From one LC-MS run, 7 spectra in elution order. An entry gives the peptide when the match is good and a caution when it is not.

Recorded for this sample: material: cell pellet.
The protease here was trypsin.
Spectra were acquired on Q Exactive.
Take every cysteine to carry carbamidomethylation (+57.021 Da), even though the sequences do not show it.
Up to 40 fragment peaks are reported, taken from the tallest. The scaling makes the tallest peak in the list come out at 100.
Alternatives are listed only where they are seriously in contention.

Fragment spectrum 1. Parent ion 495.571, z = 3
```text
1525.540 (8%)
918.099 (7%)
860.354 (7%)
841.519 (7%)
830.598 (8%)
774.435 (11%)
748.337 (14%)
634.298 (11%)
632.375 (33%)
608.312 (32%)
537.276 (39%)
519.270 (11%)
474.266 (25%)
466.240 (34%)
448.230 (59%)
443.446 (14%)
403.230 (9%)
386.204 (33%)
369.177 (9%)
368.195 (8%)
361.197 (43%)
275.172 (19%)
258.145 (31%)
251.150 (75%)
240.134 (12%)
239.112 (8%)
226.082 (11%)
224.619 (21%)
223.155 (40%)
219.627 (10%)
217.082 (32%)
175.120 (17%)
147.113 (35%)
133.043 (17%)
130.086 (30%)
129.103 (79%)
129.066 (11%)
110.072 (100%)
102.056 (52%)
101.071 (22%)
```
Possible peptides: {"HLQSAAENCAQQK": "confident"}
Cleavages seen: 10 of 12
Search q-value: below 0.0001
Neutral mass: 1483.691 Da
Peak assignments:
```text
1525.540 (8%) unknown
918.099 (7%) unknown
860.354 (7%) y7-NH3
841.519 (7%) unknown
830.598 (8%) unknown
774.435 (11%) unknown
748.337 (14%) y6
634.298 (11%) y5
632.375 (33%) unknown
608.312 (32%) b6
537.276 (39%) b5
519.270 (11%) b5-H2O
474.266 (25%) y4
466.240 (34%) b4
448.230 (59%) b4-H2O
443.446 (14%) unknown
403.230 (9%) y3
386.204 (33%) y3-NH3
369.177 (9%) b7++
368.195 (8%) unknown
361.197 (43%) b3-H2O
275.172 (19%) y2
258.145 (31%) y2-NH3
251.150 (75%) b2
240.134 (12%) unknown
239.112 (8%) unknown
226.082 (11%) unknown
224.619 (21%) b4-H2O++
223.155 (40%) a2
219.627 (10%) unknown
217.082 (32%) unknown
175.120 (17%) unknown
147.113 (35%) y1
133.043 (17%) immonium C(cam)
130.086 (30%) y1-NH3
129.103 (79%) y1-H2O
129.066 (11%) unknown
110.072 (100%) immonium H
102.056 (52%) immonium E
101.071 (22%) immonium Q
```

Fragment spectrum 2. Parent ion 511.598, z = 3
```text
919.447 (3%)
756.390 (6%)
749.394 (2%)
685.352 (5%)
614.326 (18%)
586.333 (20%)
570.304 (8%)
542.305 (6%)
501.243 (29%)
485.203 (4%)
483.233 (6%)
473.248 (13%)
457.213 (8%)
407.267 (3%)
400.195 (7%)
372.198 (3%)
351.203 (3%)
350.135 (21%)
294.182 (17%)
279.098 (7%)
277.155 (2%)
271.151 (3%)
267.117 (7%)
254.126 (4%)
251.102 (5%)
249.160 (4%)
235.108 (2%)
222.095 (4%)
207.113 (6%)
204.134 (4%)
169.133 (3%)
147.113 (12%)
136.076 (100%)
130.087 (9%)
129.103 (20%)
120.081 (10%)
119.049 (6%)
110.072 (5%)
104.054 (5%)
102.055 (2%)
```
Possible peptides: {"NRETIYADYIFK": "confident"}
Cleavages seen: 9 of 11
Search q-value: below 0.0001
Protein match: Arginine deiminase (arcA, A0AAE6IX00)
Neutral mass: 1531.772 Da
Peak assignments:
```text
919.447 (3%) y7
756.390 (6%) y6
749.394 (2%) unknown
685.352 (5%) y5
614.326 (18%) b5
586.333 (20%) a5
570.304 (8%) unknown
542.305 (6%) unknown
501.243 (29%) b4
485.203 (4%) unknown
483.233 (6%) b4-H2O
473.248 (13%) a4
457.213 (8%) unknown
407.267 (3%) y3
400.195 (7%) b3
372.198 (3%) a3
351.203 (3%) unknown
350.135 (21%) internal-YAD
294.182 (17%) y2
279.098 (7%) internal-DY
277.155 (2%) y2-NH3
271.151 (3%) b2
267.117 (7%) unknown
254.126 (4%) b2-NH3
251.102 (5%) internal-DY-CO
249.160 (4%) unknown
235.108 (2%) internal-YA
222.095 (4%) unknown
207.113 (6%) internal-YA-CO
204.134 (4%) y3++
169.133 (3%) unknown
147.113 (12%) y1
136.076 (100%) immonium Y
130.087 (9%) y1-NH3
129.103 (20%) y1-H2O
120.081 (10%) immonium F
119.049 (6%) unknown
110.072 (5%) unknown
104.054 (5%) unknown
102.055 (2%) immonium E
```

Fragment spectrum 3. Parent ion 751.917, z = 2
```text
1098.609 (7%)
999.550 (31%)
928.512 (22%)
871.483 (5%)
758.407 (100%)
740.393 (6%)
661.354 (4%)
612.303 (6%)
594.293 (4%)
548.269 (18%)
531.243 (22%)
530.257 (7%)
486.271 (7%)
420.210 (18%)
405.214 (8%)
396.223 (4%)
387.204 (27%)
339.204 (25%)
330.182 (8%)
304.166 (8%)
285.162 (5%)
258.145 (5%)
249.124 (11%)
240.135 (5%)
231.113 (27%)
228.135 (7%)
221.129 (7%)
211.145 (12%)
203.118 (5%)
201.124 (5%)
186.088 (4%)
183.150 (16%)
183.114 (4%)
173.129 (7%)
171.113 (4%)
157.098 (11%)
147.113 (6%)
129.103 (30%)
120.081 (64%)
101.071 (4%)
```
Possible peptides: {"GVFTVAGIPIQGSEK": "confident"}
Cleavages seen: 11 of 14
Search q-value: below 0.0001
Neutral mass: 1501.819 Da
Peak assignments:
```text
1098.609 (7%) y11
999.550 (31%) y10
928.512 (22%) y9
871.483 (5%) y8
758.407 (100%) y7
740.393 (6%) y7-H2O
661.354 (4%) y6
612.303 (6%) internal-PIQGSE
594.293 (4%) unknown
548.269 (18%) y5
531.243 (22%) y5-NH3
530.257 (7%) y5-H2O
486.271 (7%) b5-H2O
420.210 (18%) y4
405.214 (8%) b4
396.223 (4%) internal-PIQG
387.204 (27%) b4-H2O
339.204 (25%) internal-PIQ
330.182 (8%) unknown
304.166 (8%) b3
285.162 (5%) unknown
258.145 (5%) y2-H2O
249.124 (11%) internal-FT
240.135 (5%) unknown
231.113 (27%) internal-FT-H2O
228.135 (7%) internal-VAG
221.129 (7%) internal-FT-CO
211.145 (12%) internal-IP
203.118 (5%) unknown
201.124 (5%) internal-TV
186.088 (4%) internal-QG
183.150 (16%) internal-IP-CO
183.114 (4%) internal-TV-H2O
173.129 (7%) internal-TV-CO
171.113 (4%) internal-VA
157.098 (11%) b2
147.113 (6%) y1
129.103 (30%) a2
120.081 (64%) immonium F
101.071 (4%) immonium Q
```

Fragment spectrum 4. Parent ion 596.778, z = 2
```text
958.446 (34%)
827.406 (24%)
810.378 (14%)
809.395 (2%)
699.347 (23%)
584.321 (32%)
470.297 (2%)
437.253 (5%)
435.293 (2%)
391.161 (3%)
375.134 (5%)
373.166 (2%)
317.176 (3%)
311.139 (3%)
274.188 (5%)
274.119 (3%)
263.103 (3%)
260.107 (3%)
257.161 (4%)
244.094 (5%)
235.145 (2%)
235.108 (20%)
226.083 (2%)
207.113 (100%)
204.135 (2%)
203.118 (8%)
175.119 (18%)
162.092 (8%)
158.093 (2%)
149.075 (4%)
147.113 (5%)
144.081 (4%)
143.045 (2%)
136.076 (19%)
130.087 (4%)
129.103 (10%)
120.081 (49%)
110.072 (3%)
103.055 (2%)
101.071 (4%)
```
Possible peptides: {"SFMQDFYVR": "confident"}
Cleavages seen: 7 of 8
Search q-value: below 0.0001
Neutral mass: 1191.541 Da
Peak assignments:
```text
958.446 (34%) y7
827.406 (24%) y6
810.378 (14%) y6-NH3
809.395 (2%) y6-H2O
699.347 (23%) y5
584.321 (32%) y4
470.297 (2%) unknown
437.253 (5%) y3
435.293 (2%) unknown
391.161 (3%) internal-QDF
375.134 (5%) internal-MQD
373.166 (2%) unknown
317.176 (3%) unknown
311.139 (3%) internal-FY
274.188 (5%) y2
274.119 (3%) unknown
263.103 (3%) internal-DF
260.107 (3%) internal-MQ
257.161 (4%) y2-NH3
244.094 (5%) internal-QD
235.145 (2%) unknown
235.108 (20%) b2
226.083 (2%) unknown
207.113 (100%) a2
204.135 (2%) unknown
203.118 (8%) unknown
175.119 (18%) y1
162.092 (8%) unknown
158.093 (2%) y1-NH3
149.075 (4%) unknown
147.113 (5%) unknown
144.081 (4%) unknown
143.045 (2%) unknown
136.076 (19%) immonium Y
130.087 (4%) unknown
129.103 (10%) unknown
120.081 (49%) immonium F
110.072 (3%) unknown
103.055 (2%) unknown
101.071 (4%) immonium Q
```

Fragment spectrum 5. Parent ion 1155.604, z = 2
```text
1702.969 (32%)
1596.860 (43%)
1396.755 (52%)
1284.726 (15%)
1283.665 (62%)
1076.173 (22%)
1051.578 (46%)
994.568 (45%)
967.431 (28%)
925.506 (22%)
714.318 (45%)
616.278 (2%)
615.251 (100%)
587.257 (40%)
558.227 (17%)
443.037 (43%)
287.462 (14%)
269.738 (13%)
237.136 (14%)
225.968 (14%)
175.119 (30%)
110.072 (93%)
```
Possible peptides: {"DAYGAHVTVITMGPPQAEAILR": "probable"}
Cleavages seen: 7 of 21
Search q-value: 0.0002
Protein match: Electron transfer flavoprotein subunit beta (etfB, A0A0B7GYW9)
Neutral mass: 2309.193 Da
Peak assignments:
```text
1702.969 (32%) unknown
1596.860 (43%) y15
1396.755 (52%) y13
1284.726 (15%) unknown
1283.665 (62%) y12
1076.173 (22%) unknown
1051.578 (46%) y10
994.568 (45%) y9
967.431 (28%) unknown
925.506 (22%) unknown
714.318 (45%) b7
616.278 (2%) unknown
615.251 (100%) b6
587.257 (40%) a6
558.227 (17%) unknown
443.037 (43%) unknown
287.462 (14%) unknown
269.738 (13%) unknown
237.136 (14%) internal-HV
225.968 (14%) unknown
175.119 (30%) y1
110.072 (93%) immonium H
```

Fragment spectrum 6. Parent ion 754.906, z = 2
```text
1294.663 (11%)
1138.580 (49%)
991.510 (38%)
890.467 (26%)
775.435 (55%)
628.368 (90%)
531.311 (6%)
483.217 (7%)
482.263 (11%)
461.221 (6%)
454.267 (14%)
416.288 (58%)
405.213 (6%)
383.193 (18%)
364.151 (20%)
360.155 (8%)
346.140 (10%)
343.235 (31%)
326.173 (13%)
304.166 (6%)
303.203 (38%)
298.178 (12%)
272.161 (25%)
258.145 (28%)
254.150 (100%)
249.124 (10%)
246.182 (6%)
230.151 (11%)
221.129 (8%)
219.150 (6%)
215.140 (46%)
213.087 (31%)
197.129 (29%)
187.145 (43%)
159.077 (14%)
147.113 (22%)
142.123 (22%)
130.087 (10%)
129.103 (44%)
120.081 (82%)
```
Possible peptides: {"ITGVFTDFPDIGVK": "confident"}
Cleavages seen: 12 of 13
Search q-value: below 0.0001
Protein match: glycerophosphodiester phosphodiesterase (glpQ, A0AAE6IW36)
Neutral mass: 1507.797 Da
Peak assignments:
```text
1294.663 (11%) y12
1138.580 (49%) y10
991.510 (38%) y9
890.467 (26%) y8
775.435 (55%) y7
628.368 (90%) y6
531.311 (6%) y5
483.217 (7%) unknown
482.263 (11%) internal-PDIGV
461.221 (6%) unknown
454.267 (14%) unknown
416.288 (58%) y4
405.213 (6%) internal-TGVF
383.193 (18%) internal-PDIG
364.151 (20%) internal-FTD
360.155 (8%) internal-DFP
346.140 (10%) internal-FTD-H2O
343.235 (31%) unknown
326.173 (13%) internal-PDI
304.166 (6%) internal-GVF
303.203 (38%) y3
298.178 (12%) unknown
272.161 (25%) b3
258.145 (28%) internal-TGV
254.150 (100%) b3-H2O
249.124 (10%) internal-FT
246.182 (6%) y2
230.151 (11%) unknown
221.129 (8%) internal-FT-CO
219.150 (6%) unknown
215.140 (46%) b2
213.087 (31%) internal-PD
197.129 (29%) b2-H2O
187.145 (43%) a2
159.077 (14%) internal-TG
147.113 (22%) y1
142.123 (22%) unknown
130.087 (10%) y1-NH3
129.103 (44%) y1-H2O
120.081 (82%) immonium F
```

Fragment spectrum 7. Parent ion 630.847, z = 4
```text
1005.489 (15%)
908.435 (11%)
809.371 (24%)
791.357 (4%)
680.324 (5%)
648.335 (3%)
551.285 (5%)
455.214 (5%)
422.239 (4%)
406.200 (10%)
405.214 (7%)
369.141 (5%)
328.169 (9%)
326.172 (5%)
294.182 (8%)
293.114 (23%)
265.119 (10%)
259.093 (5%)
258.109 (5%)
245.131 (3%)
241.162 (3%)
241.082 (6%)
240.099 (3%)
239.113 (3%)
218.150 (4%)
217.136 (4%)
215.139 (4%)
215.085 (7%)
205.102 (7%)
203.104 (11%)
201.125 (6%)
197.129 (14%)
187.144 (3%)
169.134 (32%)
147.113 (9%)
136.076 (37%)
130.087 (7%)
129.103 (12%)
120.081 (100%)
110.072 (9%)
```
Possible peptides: {"KYNIEPVITITHFEMPLYLAK": "possible"}
Neutral mass: 2519.359 Da
Peak assignments:
```text
1005.489 (15%) unknown
908.435 (11%) unknown
809.371 (24%) unknown
791.357 (4%) unknown
680.324 (5%) unknown
648.335 (3%) b5
551.285 (5%) unknown
455.214 (5%) unknown
422.239 (4%) unknown
406.200 (10%) unknown
405.214 (7%) unknown
369.141 (5%) unknown
328.169 (9%) unknown
326.172 (5%) internal-EPV
294.182 (8%) unknown
293.114 (23%) unknown
265.119 (10%) unknown
259.093 (5%) unknown
258.109 (5%) unknown
245.131 (3%) unknown
241.162 (3%) unknown
241.082 (6%) unknown
240.099 (3%) unknown
239.113 (3%) unknown
218.150 (4%) y2
217.136 (4%) unknown
215.139 (4%) unknown
215.085 (7%) unknown
205.102 (7%) unknown
203.104 (11%) unknown
201.125 (6%) y2-NH3
197.129 (14%) unknown
187.144 (3%) unknown
169.134 (32%) unknown
147.113 (9%) y1
136.076 (37%) immonium Y
130.087 (7%) y1-NH3
129.103 (12%) y1-H2O
120.081 (100%) immonium F
110.072 (9%) immonium H
```
Likely also present: YELMTVFPVEEEQFK, charge 3, m/z 630.31; its peaks: 293.114 b2, 294.182 y2, 406.200 b3, 422.239 y3, 551.285 y4, 680.324 y5, 809.371 y6, 908.435 y7, 1005.489 y8